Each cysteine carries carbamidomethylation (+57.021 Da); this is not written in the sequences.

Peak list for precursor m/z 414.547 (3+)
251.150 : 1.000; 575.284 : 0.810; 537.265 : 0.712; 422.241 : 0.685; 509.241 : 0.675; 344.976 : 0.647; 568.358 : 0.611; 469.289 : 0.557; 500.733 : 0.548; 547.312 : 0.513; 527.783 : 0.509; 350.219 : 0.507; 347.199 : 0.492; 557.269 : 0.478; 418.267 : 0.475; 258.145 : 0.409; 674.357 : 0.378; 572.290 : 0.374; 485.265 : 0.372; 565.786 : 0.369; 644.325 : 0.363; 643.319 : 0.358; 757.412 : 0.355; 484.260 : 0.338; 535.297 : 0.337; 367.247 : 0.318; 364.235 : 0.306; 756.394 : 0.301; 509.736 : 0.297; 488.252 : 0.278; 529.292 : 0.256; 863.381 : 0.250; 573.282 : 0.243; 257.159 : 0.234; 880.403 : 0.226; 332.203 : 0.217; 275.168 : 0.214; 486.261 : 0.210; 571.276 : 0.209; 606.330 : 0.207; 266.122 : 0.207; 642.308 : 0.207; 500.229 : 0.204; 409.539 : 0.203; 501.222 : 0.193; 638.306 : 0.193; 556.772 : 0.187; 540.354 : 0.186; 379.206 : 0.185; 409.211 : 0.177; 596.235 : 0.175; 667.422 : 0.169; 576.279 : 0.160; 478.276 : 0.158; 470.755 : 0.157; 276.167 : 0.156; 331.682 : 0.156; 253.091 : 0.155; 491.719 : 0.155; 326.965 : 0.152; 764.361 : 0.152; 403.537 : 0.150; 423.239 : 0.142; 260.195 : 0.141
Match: HIVQGCEASLK
ID confidence: almost certain
Mods: only the fixed ones
Formula: C52H88N16O17S
Theoretical neutral mass: 1240.6234 Da
Bonds covered: 7 of 10
Protein match: Oxidoreductase, aldo/keto reductase family (MXAN_4003, Q1D590)
Residues the ladder does not order: H1-I2, A8-S9, L10-K11
Peak labels: b2 at 251.15, y5 at 547.31, b3 at 350.22, y4 at 418.27, b5 at 535.30, y5-H2O at 529.29, b3-H2O at 332.20, b4 at 478.28, b9++ at 491.72, y7 at 764.36, y2 at 260.20
Likely also present: RLQAVVSGQGAR/3 at m/z 414.57, with b4 at 469.29, b5 at 568.36, b6 at 667.42, y7 at 674.36

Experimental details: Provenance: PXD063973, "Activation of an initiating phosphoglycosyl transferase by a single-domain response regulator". The material is from Myxococcus xanthus DK 1622. Sample conditions: strain: DK1622 background; material: cells. The digesting enzyme was trypsin. The instrument was Orbitrap Exploris 480, and the fragmentation method was HCD.